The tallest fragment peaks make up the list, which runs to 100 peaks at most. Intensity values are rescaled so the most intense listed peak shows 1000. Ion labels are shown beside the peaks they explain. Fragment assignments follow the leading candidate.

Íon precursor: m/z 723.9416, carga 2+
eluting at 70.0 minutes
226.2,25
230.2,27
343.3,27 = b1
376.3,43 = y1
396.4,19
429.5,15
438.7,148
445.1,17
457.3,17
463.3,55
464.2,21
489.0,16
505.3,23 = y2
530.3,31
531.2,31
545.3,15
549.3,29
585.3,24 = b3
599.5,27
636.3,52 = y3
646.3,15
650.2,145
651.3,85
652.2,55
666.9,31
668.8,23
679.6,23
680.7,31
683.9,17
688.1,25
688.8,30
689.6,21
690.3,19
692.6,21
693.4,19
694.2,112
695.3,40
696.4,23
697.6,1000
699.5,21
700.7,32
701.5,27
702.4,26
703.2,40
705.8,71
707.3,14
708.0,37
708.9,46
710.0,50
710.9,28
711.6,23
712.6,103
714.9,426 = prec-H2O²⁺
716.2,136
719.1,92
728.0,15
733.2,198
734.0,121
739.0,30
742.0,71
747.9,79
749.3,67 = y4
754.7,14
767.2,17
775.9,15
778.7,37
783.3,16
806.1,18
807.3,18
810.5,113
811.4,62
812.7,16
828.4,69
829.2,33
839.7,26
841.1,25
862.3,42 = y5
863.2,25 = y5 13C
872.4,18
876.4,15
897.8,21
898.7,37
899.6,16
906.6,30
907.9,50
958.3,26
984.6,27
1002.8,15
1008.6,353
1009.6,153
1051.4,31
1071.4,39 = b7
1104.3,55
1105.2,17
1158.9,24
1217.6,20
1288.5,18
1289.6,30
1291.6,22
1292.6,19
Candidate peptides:
1. [TMT6plex]-INQLLMEK[TMT6plex], 90%
Modified residues: a TMT 6/10/11-plex tag on the N-terminus and a TMT 6/10/11-plex tag on K8
Precursor error: +0.3 ppm
Matched intensity: 13%
Bond coverage: 6 of 7
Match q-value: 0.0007
Protein: Integrator complex subunit 3 (Ints3, Q7TPD0)
Species: Mus musculus
Order taken from the database: N2-Q3

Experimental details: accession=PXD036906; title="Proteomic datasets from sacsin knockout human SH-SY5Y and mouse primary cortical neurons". The origin of the sample is Mus musculus. The protein sample was treated with trypsin for digestion. Fragmentation = CID. Expect fragment mass errors of up to 0.5 m/z.